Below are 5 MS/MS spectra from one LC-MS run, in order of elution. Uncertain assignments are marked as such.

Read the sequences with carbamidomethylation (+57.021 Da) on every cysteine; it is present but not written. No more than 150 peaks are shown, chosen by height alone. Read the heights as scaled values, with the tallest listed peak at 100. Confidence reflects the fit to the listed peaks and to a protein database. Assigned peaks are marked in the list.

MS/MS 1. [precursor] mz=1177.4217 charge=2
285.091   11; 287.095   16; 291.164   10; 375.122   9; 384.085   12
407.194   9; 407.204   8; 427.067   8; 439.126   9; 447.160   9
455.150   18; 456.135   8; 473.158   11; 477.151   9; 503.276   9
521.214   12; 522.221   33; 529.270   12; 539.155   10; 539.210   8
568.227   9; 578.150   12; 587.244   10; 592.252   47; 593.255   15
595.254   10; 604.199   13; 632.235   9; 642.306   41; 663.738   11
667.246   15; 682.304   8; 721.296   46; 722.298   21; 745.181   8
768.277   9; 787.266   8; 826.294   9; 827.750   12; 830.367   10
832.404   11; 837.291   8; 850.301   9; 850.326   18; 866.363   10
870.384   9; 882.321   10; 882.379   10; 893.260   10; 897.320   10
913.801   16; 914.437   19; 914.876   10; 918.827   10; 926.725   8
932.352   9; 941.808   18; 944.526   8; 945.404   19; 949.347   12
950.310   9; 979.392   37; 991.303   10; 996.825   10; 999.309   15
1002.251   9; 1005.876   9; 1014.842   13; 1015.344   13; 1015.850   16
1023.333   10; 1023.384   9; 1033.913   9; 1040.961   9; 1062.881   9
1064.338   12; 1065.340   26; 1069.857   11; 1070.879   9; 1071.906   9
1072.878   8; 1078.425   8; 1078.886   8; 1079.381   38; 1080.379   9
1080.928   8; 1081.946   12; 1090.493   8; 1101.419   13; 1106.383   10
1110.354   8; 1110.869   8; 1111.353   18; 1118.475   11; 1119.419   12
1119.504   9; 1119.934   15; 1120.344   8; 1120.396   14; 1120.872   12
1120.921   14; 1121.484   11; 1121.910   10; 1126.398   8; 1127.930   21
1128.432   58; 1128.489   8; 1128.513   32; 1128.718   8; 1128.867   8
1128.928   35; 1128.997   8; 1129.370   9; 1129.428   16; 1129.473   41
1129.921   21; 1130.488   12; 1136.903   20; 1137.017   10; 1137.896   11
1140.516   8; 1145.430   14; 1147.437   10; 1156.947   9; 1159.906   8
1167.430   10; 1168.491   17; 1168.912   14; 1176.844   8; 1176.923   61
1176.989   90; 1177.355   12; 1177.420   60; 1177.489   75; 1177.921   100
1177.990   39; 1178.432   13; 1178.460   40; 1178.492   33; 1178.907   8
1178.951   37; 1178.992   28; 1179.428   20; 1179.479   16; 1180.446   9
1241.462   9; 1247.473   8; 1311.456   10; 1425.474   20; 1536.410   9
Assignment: unassigned

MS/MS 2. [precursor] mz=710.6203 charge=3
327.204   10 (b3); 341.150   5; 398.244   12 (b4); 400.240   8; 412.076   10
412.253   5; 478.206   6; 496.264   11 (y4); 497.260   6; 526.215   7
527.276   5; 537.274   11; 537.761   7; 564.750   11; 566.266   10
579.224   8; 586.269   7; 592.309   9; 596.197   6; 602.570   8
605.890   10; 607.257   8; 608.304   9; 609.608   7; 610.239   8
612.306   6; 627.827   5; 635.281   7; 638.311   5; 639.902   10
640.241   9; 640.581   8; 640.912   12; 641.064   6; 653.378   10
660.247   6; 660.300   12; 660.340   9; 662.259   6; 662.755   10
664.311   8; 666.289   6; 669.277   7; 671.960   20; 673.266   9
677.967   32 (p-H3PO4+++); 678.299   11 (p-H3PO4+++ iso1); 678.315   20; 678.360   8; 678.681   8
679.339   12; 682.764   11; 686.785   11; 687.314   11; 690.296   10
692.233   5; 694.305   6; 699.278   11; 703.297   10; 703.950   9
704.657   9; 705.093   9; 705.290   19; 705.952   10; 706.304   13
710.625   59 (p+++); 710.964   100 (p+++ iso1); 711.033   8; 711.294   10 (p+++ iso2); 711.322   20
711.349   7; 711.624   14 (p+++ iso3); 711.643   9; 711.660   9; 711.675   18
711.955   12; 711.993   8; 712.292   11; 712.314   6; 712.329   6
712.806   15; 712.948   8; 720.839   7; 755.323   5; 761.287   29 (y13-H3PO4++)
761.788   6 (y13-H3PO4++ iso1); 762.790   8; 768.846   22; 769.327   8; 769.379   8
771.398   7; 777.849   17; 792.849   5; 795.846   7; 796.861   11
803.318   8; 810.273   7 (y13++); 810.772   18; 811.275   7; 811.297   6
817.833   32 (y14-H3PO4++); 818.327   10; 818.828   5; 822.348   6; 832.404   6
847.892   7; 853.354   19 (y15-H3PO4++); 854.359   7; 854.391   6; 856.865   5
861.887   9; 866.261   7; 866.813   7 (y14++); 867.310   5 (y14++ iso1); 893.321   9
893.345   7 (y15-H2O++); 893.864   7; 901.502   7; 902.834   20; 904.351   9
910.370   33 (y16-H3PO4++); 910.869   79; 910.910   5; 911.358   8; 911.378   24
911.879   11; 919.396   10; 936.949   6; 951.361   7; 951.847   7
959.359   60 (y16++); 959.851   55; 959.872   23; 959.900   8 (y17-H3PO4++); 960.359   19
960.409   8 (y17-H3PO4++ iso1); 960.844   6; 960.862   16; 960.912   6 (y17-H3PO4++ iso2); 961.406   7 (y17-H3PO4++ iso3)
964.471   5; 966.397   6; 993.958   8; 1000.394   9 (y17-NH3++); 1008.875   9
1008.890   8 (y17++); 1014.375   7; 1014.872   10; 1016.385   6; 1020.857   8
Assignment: LVNALSEDTGHS(ph)S(ph)YPSHR, 0.20; or LVNALS(ph)EDTGHS(ph)SYPSHR, 0.15; or LVNALS(ph)EDTGHSSY(ph)PSHR, 0.10; or LVNALS(ph)EDTGHSS(ph)YPSHR, 0.10
Localization is not certain.

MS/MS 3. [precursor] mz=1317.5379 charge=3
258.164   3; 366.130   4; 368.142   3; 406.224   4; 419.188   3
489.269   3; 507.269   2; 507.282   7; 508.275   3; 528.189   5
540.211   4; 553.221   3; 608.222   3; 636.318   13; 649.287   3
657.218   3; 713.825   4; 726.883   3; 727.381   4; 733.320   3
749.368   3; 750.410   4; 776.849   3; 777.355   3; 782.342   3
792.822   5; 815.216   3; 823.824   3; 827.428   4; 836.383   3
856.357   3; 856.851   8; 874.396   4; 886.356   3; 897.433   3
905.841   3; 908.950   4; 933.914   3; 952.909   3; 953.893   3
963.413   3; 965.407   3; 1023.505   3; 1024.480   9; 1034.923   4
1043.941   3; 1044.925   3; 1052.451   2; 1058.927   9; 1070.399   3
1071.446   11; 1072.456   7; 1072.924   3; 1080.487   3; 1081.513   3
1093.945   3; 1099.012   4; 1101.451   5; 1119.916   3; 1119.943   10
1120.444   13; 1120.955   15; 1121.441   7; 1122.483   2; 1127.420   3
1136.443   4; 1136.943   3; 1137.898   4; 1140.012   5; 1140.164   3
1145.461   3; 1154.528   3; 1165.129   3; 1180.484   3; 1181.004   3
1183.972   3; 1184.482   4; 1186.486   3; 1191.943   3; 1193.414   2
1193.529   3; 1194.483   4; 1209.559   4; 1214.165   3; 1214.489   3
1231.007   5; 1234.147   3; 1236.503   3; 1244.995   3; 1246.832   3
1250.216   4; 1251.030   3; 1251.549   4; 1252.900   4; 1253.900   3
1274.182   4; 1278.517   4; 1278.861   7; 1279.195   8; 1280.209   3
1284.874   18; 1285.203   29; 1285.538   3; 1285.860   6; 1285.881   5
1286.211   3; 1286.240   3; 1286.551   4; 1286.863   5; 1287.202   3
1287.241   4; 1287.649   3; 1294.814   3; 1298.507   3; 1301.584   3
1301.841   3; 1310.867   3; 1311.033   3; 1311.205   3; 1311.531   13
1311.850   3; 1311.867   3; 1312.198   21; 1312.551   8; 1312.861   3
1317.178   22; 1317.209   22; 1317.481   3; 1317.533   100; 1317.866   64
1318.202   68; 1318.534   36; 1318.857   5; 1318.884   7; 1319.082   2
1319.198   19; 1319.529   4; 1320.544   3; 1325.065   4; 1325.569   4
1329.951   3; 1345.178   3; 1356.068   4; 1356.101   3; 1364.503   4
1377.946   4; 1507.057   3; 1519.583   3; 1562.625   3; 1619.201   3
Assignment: unassigned

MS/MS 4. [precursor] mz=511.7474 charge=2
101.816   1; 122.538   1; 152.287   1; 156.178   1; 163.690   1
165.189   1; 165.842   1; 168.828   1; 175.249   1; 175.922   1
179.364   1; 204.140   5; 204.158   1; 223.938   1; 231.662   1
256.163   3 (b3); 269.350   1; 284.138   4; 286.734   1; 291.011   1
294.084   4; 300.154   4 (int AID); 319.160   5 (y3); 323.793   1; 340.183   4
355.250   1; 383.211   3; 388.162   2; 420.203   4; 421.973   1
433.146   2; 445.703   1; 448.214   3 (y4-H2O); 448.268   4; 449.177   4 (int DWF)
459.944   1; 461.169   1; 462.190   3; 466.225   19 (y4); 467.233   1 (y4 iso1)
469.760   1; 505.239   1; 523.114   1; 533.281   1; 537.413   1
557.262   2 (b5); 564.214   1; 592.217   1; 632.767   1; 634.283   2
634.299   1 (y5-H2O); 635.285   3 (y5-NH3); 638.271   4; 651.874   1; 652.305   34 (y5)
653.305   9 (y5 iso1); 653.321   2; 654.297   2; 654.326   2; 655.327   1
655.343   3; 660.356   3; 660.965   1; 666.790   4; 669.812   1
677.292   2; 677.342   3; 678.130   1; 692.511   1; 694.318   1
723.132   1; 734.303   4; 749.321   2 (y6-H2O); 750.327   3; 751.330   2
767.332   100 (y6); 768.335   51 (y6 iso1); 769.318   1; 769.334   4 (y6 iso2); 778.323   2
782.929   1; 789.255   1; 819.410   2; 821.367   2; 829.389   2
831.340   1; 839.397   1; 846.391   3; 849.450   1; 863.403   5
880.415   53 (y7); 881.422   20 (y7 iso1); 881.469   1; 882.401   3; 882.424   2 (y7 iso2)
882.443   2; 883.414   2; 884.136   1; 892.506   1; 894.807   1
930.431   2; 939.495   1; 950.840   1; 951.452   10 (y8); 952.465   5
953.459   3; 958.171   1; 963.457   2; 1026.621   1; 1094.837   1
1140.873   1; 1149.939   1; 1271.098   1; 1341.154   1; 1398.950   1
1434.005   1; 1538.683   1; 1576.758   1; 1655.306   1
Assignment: AAIDWFDGK, 0.98

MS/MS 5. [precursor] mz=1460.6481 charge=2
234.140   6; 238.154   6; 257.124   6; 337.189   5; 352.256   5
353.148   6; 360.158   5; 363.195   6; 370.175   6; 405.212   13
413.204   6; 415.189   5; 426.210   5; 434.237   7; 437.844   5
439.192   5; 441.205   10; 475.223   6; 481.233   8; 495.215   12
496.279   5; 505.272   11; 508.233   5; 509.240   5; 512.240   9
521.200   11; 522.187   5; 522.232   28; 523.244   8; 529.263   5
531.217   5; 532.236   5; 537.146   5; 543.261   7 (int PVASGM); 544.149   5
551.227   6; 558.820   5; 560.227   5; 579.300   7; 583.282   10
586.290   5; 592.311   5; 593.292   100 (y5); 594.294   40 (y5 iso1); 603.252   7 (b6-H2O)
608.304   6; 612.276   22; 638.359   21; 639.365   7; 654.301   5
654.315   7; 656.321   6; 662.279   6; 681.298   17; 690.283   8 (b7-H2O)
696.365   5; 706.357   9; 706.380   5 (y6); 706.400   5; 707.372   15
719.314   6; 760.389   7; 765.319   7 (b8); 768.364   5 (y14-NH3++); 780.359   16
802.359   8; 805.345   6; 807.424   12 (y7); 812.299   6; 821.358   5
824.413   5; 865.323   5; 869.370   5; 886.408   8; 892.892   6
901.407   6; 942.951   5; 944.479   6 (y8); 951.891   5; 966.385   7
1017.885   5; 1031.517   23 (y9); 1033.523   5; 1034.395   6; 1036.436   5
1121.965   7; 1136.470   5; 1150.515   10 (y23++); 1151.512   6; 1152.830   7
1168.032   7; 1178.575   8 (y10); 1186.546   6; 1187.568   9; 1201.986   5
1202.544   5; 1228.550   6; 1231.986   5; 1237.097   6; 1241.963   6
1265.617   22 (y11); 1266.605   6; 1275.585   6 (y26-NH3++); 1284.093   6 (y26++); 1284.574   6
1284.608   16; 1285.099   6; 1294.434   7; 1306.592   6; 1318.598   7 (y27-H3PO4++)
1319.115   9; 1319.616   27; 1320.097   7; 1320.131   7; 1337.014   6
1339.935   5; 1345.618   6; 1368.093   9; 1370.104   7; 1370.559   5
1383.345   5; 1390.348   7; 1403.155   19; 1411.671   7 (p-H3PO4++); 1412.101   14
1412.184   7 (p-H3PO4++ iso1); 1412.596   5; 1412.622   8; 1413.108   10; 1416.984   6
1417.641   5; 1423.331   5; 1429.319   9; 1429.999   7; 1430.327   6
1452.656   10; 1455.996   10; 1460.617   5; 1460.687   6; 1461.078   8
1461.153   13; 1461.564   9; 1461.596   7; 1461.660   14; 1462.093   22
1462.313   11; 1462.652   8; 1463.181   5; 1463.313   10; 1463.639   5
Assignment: VSS(ph)PVASGMSSPSGGSTVSFSHTLPDFSK, 0.75; or VS(ph)SPVASGMSSPSGGSTVSFSHTLPDFSK, 0.15
Localization is not certain.

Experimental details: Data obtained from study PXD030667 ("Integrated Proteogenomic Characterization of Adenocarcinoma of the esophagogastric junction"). The sample was sourced from Homo sapiens. Proteogenomic study of adenocarcinoma of the esophagogastric junction (AEG), profiling the proteome and phosphoproteome of tumor tissues and paired normal adjacent tissues from 103 untreated patients. Tumor versus normal differences and proteomic subtypes of tumors were examined. Tissue ground in liquid nitrogen, Triton X-100 lysis, TCA precipitation, trypsin digestion; IMAC phosphopeptide enrichment for phosphoproteome; nanoElute nanoLC on 25 cm C18 column, timsTOF Pro in PASEF mode. Protein digestion was performed with trypsin.